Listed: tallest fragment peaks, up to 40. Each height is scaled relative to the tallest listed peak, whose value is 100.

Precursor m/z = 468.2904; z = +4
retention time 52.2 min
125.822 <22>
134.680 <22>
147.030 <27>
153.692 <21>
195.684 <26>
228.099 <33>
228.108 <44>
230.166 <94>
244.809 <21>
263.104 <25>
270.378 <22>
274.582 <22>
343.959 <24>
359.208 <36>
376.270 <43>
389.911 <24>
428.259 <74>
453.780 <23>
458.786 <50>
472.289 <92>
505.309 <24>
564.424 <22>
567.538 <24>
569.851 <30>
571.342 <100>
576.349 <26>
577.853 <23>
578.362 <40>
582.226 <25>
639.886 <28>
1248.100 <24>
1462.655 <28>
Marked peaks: 230.166 is tag ion, 359.208 is b1, 376.270 is y1, 428.259 is b5 2+, 458.786 is y6 2+, 472.289 is b2, 505.309 is y2, 569.851 is b8 2+, 576.349 is y3, 577.853 is y8-NH3 2+
Rank 1: [+229.1629]-EIINRVIARAEK[+229.1629] - 0.99
Modifications: a TMT 6/10/11-plex tag on the N-terminus and a TMT 6/10/11-plex tag on K12 | Precursor mass error: -12.8 ppm | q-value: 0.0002 | Protein's organism: Mus musculus | Observed mass: 1869.132 Da

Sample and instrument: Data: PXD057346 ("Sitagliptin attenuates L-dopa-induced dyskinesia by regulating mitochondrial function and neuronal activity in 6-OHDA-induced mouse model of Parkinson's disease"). Sample from Mus musculus. Experimental condition: run type: fraction series; material: striatum; mixed conditions: vehicle + L-dopa and sitagliptin + L-dopa; fraction: fraction 03. Cleaved with trypsin. Spectra from Orbitrap Exploris 240, fragmentation method HCD.